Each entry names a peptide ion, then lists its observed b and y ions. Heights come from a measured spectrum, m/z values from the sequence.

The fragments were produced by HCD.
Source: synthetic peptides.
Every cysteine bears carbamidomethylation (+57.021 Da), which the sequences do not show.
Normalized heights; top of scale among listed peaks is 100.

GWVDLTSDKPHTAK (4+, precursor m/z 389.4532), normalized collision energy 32
147.11;67 <y1>,
218.15;29 <y2>,
244.11;98 <b2>,
266.15;3 <y7(3+)>,
277.16;5 <y5(2+)>,
319.20;34 <y3>,
341.21;14 <y6(2+)>,
343.18;5 <b3>,
398.72;9 <y7(2+)>,
442.24;45 <y8(2+)>,
456.26;16 <y4>,
458.20;5 <b4>,
492.76;48 <y9(2+)>,
549.30;15 <y10(2+)>,
553.31;100 <y5>,
571.29;2 <b5>,
606.81;18 <y11(2+)>,
681.40;23 <y6>,
796.43;18 <y7>,
883.46;27 <y8>,
984.51;17 <y9>

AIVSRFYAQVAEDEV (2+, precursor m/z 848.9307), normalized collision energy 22
185.13;8 <b2>,
247.13;13 <y2>,
284.20;6 <b3>,
362.16;22 <y3>,
491.20;19 <y4>,
518.78;15 <b9(2+)>,
527.33;10 <b5>,
562.24;48 <y5>,
568.32;37 <b10(2+)>,
603.84;30 <b11(2+)>,
661.30;25 <y6>,
668.36;20 <b12(2+)>,
674.40;8 <b6>,
725.87;34 <b13(2+)>,
756.87;3 <y13(2+)>,
789.36;14 <y7>,
790.39;35 <b14(2+)>,
837.46;41 <b7>,
860.40;11 <y8>,
908.50;36 <b8>,
1036.56;60 <b9>,
1135.63;100 <b10>,
1206.66;50 <b11>,
1335.71;34 <b12>,
1413.66;5 <y12>,
1450.73;16 <b13>

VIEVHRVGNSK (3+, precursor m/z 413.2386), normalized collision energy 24
147.11;1 <y1>,
213.16;9 <b2>,
234.14;1 <y2>,
330.69;1 <y6(2+)>,
342.20;1 <b3>,
399.22;8 <y7(2+)>,
405.21;1 <y4>,
448.76;14 <y8(2+)>,
504.28;23 <y5>,
513.28;100 <y9(2+)>,
569.82;44 <y10(2+)>,
660.38;2 <y6>,
797.44;2 <y7>,
896.51;1 <y8>

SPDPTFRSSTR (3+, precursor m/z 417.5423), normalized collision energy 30
175.12;2 <y1>,
185.09;9 <b2>,
276.17;1 <y2>,
300.12;2 <b3>,
303.67;1 <y5(2+)>,
363.20;1 <y3>,
377.20;1 <y6(2+)>,
401.20;1 <b7(2+)>,
427.73;4 <y7(2+)>,
450.23;1 <y4>,
476.25;100 <y8(2+)>,
533.77;16 <y9(2+)>,
538.75;1 <b10(2+)>,
582.29;5 <y10(2+)>

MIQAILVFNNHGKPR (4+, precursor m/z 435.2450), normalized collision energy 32
175.12;5 <y1>,
245.13;8 <b2>,
272.17;24 <y2>,
297.68;9 <y5(2+)>,
323.84;1 <y8(3+)>,
354.70;8 <y6(2+)>,
373.19;37 <b3>,
400.27;5 <y3>,
411.72;22 <y7(2+)>,
444.23;53 <b4>,
457.29;29 <y4>,
485.25;100 <y8(2+)>,
534.79;58 <y9(2+)>,
557.31;17 <b5>,
591.33;25 <y10(2+)>,
594.35;18 <y5>,
647.87;2 <y11(2+)>,
670.40;4 <b6>,
683.39;2 <y12(2+)>,
708.39;11 <y6>,
822.43;16 <y7>,
969.50;12 <y8>

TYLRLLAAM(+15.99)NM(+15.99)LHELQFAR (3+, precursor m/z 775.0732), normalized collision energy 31
175.12;32 <y1>,
265.12;14 <b2>,
393.22;7 <y3>,
450.74;46 <y7(2+)>,
507.28;7 <y8(2+)>,
521.28;20 <y4>,
534.30;7 <b4>,
582.32;7 <b10(2+)>,
634.37;50 <y5>,
655.83;19 <b11(2+)>,
760.47;10 <b6>,
763.41;85 <y6>,
831.51;18 <b7>,
845.43;7 <b14(2+)>,
900.47;100 <y7>,
902.55;19 <b8>,
966.00;8 <b16(2+)>,
1013.55;32 <y8>,
1049.58;9 <b9>

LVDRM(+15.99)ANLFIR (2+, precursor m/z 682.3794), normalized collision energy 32
175.12;100 <y1>,
213.16;18 <b2>,
288.20;10 <y2>,
328.19;3 <b3>,
435.27;11 <y3>,
465.25;5 <b8(2+)>,
484.29;13 <b4>,
518.79;42 <y8(2+)>,
538.78;5 <b9(2+)>,
548.36;8 <y4>,
576.30;6 <y9(2+)>,
662.40;12 <y5>,
733.44;21 <y6>,
880.47;8 <y7>,
929.49;11 <b8>,
1076.56;14 <b9>,
1189.64;9 <b10>

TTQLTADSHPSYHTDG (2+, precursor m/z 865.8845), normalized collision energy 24
331.16;43 <b3>,
429.17;29 <y4>,
444.25;39 <b4>,
720.33;56 <b13(2+)>,
764.84;60 <y14(2+)>,
770.85;57 <b14(2+)>,
776.32;86 <y7>,
815.36;22 <y15(2+)>,
828.37;46 <b15(2+)>,
955.45;52 <b9>,
1000.41;54 <y9>,
1115.44;69 <y10>,
1186.48;64 <y11>,
1287.52;100 <y12>,
1400.61;35 <y13>

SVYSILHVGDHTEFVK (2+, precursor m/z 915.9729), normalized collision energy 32
147.11;31 <y1>,
187.11;68 <b2>,
246.18;25 <y2>,
350.17;35 <b3>,
393.25;34 <y3>,
437.20;65 <b4>,
522.29;29 <y4>,
550.29;15 <b5>,
584.79;27 <y10(2+)>,
604.81;8 <b11(2+)>,
623.34;18 <y5>,
641.33;13 <y11(2+)>,
663.37;22 <b6>,
719.85;58 <b13(2+)>,
741.39;16 <y13(2+)>,
760.40;65 <y6>,
793.39;39 <b14(2+)>,
800.43;37 <b7>,
822.92;14 <y14(2+)>,
842.92;6 <b15(2+)>,
875.43;16 <y7>,
899.50;28 <b8>,
932.45;85 <y8>,
1031.52;65 <y9>,
1071.55;21 <b10>,
1168.57;100 <y10>,
1208.61;10 <b11>,
1281.66;61 <y11>,
1309.65;7 <b12>,
1394.74;15 <y12>,
1438.70;12 <b13>,
1481.77;16 <y13>

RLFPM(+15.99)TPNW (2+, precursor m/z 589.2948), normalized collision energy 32
205.10;44 <y1>,
257.66;5 <b4(2+)>,
270.19;13 <b2>,
319.14;16 <y2>,
331.18;12 <b5(2+)>,
381.70;4 <b6(2+)>,
416.19;52 <y3>,
417.26;100 <b3>,
514.31;4 <b4>,
517.24;12 <y4>,
661.35;26 <b5>,
761.33;12 <y6>,
762.40;66 <b6>,
973.49;40 <b8>

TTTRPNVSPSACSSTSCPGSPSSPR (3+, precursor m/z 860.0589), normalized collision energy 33
175.12;2 <y1>,
203.10;3 <b2>,
272.17;10 <y2>,
315.66;2 <y6(2+)>,
359.20;4 <y3>,
392.70;10 <y8(2+)>,
429.23;3 <b8(2+)>,
446.24;3 <y4>,
460.25;9 <b4>,
472.72;4 <y9(2+)>,
521.27;3 <b10(2+)>,
543.29;42 <y5>,
556.79;5 <b11(2+)>,
630.32;8 <y6>,
636.80;4 <b12(2+)>,
671.35;5 <b6>,
687.34;15 <y7>,
770.42;15 <b7>,
784.39;100 <y8>,
857.45;43 <b8>,
944.43;23 <y9>,
946.42;2 <b18(2+)>,
1031.46;27 <y10>,
1041.53;8 <b10>,
1112.57;19 <b11>,
1132.51;12 <y11>,
1219.54;10 <y12>,
1272.60;6 <b12>,
1306.57;10 <y13>,
1359.63;4 <b13>,
1446.66;4 <b14>,
1466.60;3 <y14>,
1634.74;2 <b16>

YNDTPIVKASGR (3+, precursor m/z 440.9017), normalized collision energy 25
175.12;1 <y1>,
195.61;1 <y4(2+)>,
232.14;1 <y2>,
259.66;7 <y5(2+)>,
278.11;17 <b2>,
309.19;4 <y6(2+)>,
319.17;5 <y3>,
365.73;3 <y7(2+)>,
390.21;19 <y4>,
393.14;4 <b3>,
414.26;98 <y8(2+)>,
464.78;45 <y9(2+)>,
494.19;2 <b4>,
518.30;18 <y5>,
522.30;89 <y10(2+)>,
579.32;100 <y11(2+)>,
591.24;1 <b5>,
617.37;15 <y6>,
704.33;1 <b6>,
730.46;3 <y7>,
803.39;1 <b7>,
827.51;15 <y8>,
928.56;1 <y9>,
1043.58;1 <y10>